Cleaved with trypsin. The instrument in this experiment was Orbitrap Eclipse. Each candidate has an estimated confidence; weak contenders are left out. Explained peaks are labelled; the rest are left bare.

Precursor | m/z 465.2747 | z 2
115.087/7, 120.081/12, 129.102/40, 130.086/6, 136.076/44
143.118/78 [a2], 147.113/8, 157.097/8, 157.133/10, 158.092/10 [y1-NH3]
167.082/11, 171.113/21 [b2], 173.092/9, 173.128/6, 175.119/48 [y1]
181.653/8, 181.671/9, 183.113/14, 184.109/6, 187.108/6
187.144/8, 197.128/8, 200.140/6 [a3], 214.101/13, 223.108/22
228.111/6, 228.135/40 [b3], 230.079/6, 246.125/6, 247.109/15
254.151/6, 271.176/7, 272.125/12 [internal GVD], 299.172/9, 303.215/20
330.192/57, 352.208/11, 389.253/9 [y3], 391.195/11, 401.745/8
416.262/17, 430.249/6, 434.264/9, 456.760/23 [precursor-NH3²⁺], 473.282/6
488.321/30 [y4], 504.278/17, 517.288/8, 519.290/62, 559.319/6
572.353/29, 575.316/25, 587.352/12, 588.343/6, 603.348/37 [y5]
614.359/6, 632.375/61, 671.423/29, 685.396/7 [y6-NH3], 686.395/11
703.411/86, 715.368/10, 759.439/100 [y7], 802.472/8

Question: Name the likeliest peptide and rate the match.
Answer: AVGVDVLTR (99%)
Looks chimeric with: AGVALTDRK, charge 2, m/z 465.77; its peaks: 147.11: y1, 299.17: b4, 303.22: y2, 519.29: y4, 632.38: y5, 703.41: y6